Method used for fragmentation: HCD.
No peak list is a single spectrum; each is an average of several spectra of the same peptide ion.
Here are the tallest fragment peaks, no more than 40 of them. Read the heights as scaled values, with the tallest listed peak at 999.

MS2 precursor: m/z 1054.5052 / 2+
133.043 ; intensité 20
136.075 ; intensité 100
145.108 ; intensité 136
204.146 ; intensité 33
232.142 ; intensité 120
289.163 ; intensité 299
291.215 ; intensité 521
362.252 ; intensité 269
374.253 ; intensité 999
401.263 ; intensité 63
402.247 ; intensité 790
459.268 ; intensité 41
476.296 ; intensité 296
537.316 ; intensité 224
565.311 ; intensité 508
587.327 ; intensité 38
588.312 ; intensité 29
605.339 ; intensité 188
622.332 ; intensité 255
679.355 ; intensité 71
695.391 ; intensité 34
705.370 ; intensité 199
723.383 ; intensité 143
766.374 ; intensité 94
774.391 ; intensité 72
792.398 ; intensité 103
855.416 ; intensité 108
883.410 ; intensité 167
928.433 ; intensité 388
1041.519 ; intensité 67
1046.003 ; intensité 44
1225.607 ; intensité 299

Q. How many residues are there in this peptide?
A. 16 residues in total.

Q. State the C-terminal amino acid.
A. Lysine, K.

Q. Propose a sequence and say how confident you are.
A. (itraq4)-SGIYGTC(cam)PSIYC(cam)ENAK(itraq4)
Confidence in the match: firm

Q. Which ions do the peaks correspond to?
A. 291.215 y1+, 362.252 y2+, 476.296 y3+, 605.339 y4+, 928.433 y6+, 1041.519 y7+, 1225.607 y9+, 232.142 b1+, 289.163 b2+, 402.247 b3+, 565.311 b4+, 622.332 b5+, 723.383 b6+, 883.410 b7+, 459.268 y3-NH3+, 587.327 y4-H2O+, 588.312 y4-NH3+, 705.370 b6-H2O+, 204.146 a1+, 374.253 a3+, 537.316 a4+, 695.391 a6+, 855.416 a7+, 133.043 immonium C(cam), 136.075 immonium Y, 145.108 tag ion

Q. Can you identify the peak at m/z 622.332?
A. m/z 622.332 represents b5+, namely the first 5 residues (SGIYG), charge 1+.

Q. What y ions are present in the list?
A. y1, y2, y3, y4, y6, y7 and y9.

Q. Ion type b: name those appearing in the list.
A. b1, b2, b3, b4, b5, b6 and b7.